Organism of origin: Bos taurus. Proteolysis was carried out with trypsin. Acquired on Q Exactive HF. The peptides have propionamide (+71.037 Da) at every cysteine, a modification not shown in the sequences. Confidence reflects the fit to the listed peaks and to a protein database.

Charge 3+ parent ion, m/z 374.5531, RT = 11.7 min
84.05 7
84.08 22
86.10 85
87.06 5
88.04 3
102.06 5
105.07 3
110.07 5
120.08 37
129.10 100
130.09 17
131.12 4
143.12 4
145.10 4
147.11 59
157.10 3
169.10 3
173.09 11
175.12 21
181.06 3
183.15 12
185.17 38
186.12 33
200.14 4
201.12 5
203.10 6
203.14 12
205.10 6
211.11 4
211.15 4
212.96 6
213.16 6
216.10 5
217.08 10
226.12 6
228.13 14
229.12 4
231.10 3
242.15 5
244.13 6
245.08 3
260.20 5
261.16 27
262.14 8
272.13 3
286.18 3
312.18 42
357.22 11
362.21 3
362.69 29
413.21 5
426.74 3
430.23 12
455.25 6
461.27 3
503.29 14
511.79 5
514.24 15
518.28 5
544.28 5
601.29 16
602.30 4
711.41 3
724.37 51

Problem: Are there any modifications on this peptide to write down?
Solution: None to report.

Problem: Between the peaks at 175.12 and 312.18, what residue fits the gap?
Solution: Delta = 137.06; match: histidine (H) (residue mass 137.06).

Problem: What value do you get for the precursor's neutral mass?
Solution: 1120.637 Da, where the mass equals 3 times (m/z − 1.00728).

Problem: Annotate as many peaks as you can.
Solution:
- imm. L/I, 86.10
- y6+, 724.37
- y2+, 312.18
- a2+, 185.17
- y6++, 362.69
- imm. K-NH3, 84.08
- y1+, 175.12
- y4+, 514.24
- y8++, 455.25
- b2+, 213.16
- y3-H2O++, 205.10
- y9++, 511.79
- int PISD, 413.21
- imm. H, 110.07
- imm. D, 88.04
- y7++, 426.74

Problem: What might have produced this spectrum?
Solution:
1. VIGKPISDHR | near certain

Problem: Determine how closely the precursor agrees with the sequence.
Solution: Since the calculated m/z is 374.5524, the error works out to +1.9 ppm.

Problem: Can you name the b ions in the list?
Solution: b2.

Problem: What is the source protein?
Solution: Malic enzyme (ME2, A0A3Q1MWG7), residues 334 to 343.